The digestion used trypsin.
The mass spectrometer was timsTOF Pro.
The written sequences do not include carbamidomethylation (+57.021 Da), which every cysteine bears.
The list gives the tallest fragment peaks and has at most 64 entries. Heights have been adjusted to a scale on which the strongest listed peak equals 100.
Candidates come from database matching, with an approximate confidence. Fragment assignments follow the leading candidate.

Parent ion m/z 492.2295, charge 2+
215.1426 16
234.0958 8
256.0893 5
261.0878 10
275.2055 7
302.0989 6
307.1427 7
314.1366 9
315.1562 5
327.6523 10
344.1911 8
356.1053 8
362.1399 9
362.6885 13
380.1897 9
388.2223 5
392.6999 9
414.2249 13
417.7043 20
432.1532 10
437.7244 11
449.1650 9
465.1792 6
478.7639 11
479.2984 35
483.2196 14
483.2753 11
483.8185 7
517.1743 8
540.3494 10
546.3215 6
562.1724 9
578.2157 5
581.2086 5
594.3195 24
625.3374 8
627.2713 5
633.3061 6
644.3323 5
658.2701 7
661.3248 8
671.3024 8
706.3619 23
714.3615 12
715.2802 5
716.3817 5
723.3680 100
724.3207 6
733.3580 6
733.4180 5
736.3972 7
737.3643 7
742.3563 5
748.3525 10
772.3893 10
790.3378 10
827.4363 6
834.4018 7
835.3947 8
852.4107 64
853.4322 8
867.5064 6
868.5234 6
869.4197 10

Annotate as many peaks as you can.
261.09 -> b2, 275.21 -> y2, 362.14 -> a3, 417.70 -> y7-H2O^2, 449.17 -> internal-EDGF, 479.30 -> y4, 483.22 -> prec-H2O^2, 562.17 -> b5, 594.32 -> y5, 723.37 -> y6, 834.40 -> y7-H2O, 835.39 -> y7-NH3, 852.41 -> y7

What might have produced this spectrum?
1. MEEDGFKK: 99%